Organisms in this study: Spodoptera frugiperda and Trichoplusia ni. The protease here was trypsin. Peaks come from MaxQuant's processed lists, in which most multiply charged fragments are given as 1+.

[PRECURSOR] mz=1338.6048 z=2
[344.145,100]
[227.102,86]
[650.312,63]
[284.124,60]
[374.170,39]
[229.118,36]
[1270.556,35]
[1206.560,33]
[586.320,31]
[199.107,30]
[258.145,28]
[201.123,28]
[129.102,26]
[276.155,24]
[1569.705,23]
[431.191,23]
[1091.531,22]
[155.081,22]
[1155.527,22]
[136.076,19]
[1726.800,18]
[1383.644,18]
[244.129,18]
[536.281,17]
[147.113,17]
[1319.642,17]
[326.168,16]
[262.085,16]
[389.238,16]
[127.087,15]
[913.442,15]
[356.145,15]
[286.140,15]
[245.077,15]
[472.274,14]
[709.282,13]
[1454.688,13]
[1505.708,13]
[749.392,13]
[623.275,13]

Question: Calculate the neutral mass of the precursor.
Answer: 2675.195 Da, found by subtracting 1.00728 from the m/z and multiplying the difference by 2.

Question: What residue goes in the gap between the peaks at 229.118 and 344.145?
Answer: The gap amounts to 115.027; the matching residue is aspartate (D) at residue mass 115.027.

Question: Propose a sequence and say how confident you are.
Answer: VEDLGPEFGYDALN(deam)NEYVNM(ox)IEK, 0.90 / VEDLGPEFGYDALNN(deam)EYVNM(ox)IEK, 0.05

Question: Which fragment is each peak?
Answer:
| m/z | ion |
|---|---|
| 127.087 | internal GP-28 |
| 129.102 | y1-18 |
| 136.076 | Y immonium |
| 147.113 | y1 |
| 155.081 | internal GP |
| 199.107 | internal PE-28 |
| 201.123 | a2 |
| 227.102 | internal PE |
| 229.118 | b2 |
| 245.077 | internal ED |
| 258.145 | y2-18 |
| 262.085 | internal NM(ox) |
| 276.155 | y2 |
| 284.124 | internal GPE |
| 286.140 | internal DLG |
| 344.145 | b3 |
| 374.170 | internal PEF |
| 389.238 | y3 |
| 431.191 | internal GPEF |
| 472.274 | y4-64 |
| 536.281 | y4 |
| 586.320 | y5-64 |
| 650.312 | y5 |
| 709.282 | internal PEFGYD |
| 749.392 | y6 |
| 1091.531 | y9-64 |
| 1155.527 | y9 |
| 1206.560 | y10-64 |
| 1270.556 | y10 |
| 1319.642 | y11-64 |
| 1383.644 | y11 |
| 1454.688 | y12 |
| 1505.708 | y13-64 |
| 1569.705 | y13 |

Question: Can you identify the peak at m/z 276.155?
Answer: It is y2 at m/z 276.155: the last 2 residues (EK), charge 1+.